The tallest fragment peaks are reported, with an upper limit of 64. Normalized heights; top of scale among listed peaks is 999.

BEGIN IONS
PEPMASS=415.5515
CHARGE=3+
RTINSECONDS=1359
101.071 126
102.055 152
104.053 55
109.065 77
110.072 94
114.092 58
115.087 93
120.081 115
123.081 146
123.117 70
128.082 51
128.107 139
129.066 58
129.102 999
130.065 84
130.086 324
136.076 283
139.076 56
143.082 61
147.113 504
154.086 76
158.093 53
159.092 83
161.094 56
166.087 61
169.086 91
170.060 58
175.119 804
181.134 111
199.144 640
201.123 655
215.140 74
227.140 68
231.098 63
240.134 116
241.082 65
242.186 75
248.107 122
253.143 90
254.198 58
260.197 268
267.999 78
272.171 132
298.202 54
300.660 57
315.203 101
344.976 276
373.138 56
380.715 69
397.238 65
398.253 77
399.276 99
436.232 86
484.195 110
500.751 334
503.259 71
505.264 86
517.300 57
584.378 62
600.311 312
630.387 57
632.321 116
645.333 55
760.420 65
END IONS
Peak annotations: 147.113 = y1, 260.197 = y2, 517.300 = y4, 632.321 = y5, 760.420 = y6, 380.715 = y6++, 227.140 = b2, 129.102 = y1-H2O, 130.086 = y1-NH3, 242.186 = y2-H2O, 436.232 = y7-H2O++, 500.751 = y8-H2O++, 199.144 = a2, 373.138 = internal DQE, 101.071 = Imm-Q, 102.055 = Imm-E
Possible sequences:
- [Acetyl]-AIEEKDQEIK - very strong, 99%
Formula: C53H89N13O21
Monoisotopic mass: 1243.6296 Da
Precursor mass error: +2.5 ppm
Protein match: Mitogen-activated protein kinase kinase kinase 5 (MAP3K5, Q99683)
Location: 1273-1282
Residues the ladder does not order: A1-I2, Q7-E8

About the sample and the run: Species sampled: Homo sapiens. Conditions of this sample: tag: HA. Protein digestion was performed with trypsin. Acquired with HCD fragmentation.